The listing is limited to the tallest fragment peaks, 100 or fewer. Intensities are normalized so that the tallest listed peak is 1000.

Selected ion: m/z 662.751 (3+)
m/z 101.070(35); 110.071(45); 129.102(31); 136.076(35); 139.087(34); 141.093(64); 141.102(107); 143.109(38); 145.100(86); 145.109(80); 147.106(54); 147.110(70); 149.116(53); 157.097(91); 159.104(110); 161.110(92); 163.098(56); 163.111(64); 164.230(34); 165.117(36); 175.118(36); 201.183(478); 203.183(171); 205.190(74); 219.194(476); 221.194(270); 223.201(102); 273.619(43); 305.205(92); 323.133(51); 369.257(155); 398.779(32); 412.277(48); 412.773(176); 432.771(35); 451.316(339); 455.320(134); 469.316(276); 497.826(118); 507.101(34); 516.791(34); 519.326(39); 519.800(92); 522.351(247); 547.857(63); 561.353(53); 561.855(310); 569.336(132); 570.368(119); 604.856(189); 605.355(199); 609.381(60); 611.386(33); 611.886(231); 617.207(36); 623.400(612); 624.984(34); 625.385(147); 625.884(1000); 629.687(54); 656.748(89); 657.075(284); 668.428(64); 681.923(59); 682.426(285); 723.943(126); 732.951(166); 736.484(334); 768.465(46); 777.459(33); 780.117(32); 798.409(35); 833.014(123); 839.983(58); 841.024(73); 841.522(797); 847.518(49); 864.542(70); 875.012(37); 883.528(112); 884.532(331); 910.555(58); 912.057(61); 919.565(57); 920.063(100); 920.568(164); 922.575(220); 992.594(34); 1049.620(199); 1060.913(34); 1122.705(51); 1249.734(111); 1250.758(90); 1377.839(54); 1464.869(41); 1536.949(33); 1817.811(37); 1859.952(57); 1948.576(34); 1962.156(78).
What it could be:
#1 [+304.2054]-K[+304.2054]SIGQQITAK[+304.2054], 99%
Mods: an iTRAQ 8-plex tag on the N-terminus, an iTRAQ 8-plex tag on K1 and an iTRAQ 8-plex tag on K10; Calculated mass: 1985.2401 Da; Intensity explained: 41%; Observed mass: 1985.231 Da; Residues whose order the peaks leave open: none
Assigned peaks: 625.884 is b6++, 623.400 is y3, 451.316 is y1, 736.484 is y4, 561.855 is b5++, 682.426 is b7++, 657.075 is precursor-NH3+++, 469.316 is b3++, 522.351 is y2, 1049.620 is y7, 412.773 is b2++, 732.951 is b8++, 369.257 is b1++, 723.943 is b8-H2O++, 497.826 is b4++, 1249.734 is y9, 1250.758 is b6, 656.748 is precursor-H2O+++, 864.542 is y5, 1122.705 is b5, 847.518 is y5-NH3, 768.465 is b9++, 101.070 is Imm-Q, 432.771 is y5++, 992.594 is y6

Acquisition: The sample analysed here came from Phaeodactylum tricornutum. Conditions of this sample: material: cells; fraction: fraction 2. Measurements were performed with LTQ Orbitrap Velos as the instrument.